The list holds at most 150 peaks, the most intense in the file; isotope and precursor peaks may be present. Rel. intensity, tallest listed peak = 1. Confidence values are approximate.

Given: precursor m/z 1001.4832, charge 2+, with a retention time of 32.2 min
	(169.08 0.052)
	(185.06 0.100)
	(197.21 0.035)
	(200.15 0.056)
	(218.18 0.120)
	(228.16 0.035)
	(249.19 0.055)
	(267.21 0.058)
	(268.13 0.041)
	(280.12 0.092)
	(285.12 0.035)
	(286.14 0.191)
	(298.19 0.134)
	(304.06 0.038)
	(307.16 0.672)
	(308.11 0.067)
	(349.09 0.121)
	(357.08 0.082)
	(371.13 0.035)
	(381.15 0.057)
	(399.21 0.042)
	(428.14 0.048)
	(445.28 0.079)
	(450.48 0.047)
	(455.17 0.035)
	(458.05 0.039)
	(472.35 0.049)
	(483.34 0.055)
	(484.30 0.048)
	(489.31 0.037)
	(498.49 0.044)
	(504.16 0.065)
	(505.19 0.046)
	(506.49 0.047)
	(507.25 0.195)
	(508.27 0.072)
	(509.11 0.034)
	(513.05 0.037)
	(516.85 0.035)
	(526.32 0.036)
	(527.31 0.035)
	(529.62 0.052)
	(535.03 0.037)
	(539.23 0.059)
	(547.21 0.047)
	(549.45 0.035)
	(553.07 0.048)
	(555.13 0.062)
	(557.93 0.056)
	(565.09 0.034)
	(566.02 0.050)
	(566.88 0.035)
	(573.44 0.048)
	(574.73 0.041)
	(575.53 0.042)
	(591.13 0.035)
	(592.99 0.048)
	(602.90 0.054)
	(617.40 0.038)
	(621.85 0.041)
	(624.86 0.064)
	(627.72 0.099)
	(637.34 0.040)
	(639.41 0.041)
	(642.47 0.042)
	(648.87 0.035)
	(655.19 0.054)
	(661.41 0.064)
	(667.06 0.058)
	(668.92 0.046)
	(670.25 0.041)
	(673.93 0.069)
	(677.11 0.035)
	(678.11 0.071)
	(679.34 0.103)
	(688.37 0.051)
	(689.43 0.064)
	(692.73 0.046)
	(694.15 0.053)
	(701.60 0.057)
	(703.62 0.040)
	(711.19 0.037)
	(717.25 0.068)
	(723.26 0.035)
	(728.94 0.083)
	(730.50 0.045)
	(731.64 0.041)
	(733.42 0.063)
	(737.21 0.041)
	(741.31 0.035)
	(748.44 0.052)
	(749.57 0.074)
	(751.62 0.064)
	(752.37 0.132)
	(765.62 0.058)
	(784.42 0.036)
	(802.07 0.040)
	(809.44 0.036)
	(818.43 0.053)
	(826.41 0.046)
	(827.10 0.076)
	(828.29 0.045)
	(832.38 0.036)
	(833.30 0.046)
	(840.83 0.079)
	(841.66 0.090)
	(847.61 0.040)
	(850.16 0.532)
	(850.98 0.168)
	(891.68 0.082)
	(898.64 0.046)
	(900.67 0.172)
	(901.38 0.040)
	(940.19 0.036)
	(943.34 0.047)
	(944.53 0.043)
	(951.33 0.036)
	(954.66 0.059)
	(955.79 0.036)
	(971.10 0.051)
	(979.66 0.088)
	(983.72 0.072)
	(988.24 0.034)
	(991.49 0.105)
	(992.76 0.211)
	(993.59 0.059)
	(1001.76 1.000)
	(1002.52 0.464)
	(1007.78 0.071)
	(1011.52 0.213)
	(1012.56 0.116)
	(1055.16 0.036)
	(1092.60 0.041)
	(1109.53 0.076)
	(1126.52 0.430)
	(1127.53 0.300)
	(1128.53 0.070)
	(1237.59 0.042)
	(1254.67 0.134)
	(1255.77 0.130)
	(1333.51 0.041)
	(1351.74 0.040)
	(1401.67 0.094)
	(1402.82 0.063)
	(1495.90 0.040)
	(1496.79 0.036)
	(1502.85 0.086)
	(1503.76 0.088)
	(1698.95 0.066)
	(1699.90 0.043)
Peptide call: TTTPVTFKDGGAFGDGTMAK (0.99)
Elemental formula: C87H136N22O30S
Monoisotopic mass: 2000.9513 Da
Precursor error: +0.3 ppm
Source protein: Cellulosome anchoring protein cohesin region (Ccel_0728, B8I7V0)
Species: Ruminiclostridium cellulolyticum
Observed mass: 2000.952 Da
Interpreted peaks: [(218.18, "y2"), (349.09, "y3"), (507.25, "y5"), (679.34, "y7"), (826.41, "y8"), (1011.52, "y11"), (1126.52, "y12"), (1254.67, "y13"), (1401.67, "y14"), (701.60, "y14++"), (1502.85, "y15"), (1698.95, "y17"), (850.16, "y17++"), (900.67, "y18++"), (748.44, "b7"), (991.49, "b9"), (200.15, "y2-H2O"), (489.31, "y5-H2O"), (661.41, "y7-H2O"), (809.44, "y8-NH3"), (1109.53, "y12-NH3"), (1237.59, "y13-NH3"), (185.06, "b2-H2O"), (286.14, "b3-H2O"), (730.50, "b7-H2O"), (472.35, "a5"), (573.44, "a6"), (992.76, "precursor-H2O++"), (508.27, "y5 isotope"), (1012.56, "y11 isotope"), (1127.53, "y12 isotope"), (1255.77, "y13 isotope"), (1402.82, "y14 isotope"), (1503.76, "y15 isotope"), (1699.90, "y17 isotope")]

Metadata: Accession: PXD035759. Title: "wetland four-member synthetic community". Cell pellets lysed in SDS/DTT buffer at 60 °C, TCA/acetone precipitation, filter-aided sample preparation with Trypsin/LysC digestion; 2D-LC-MS/MS, label-free, on an Orbitrap instrument. Recorded for this sample: organism: Ruminiclostridium cellulolyticum + Desulfovibrio vulgaris + Methanospirillum hungatei + Methanosaeta concilii; strain: H10 + Hildenborough + JF-1 + GP6; material: cells (quad-culture cell pellet); medium: modified VM medium with 10 g/L cellulose. Protease: trypsin. The instrument in this experiment was LTQ Orbitrap Elite; ions were fragmented by HCD. Fragments were measured at unit resolution, so match them within 0.5 m/z.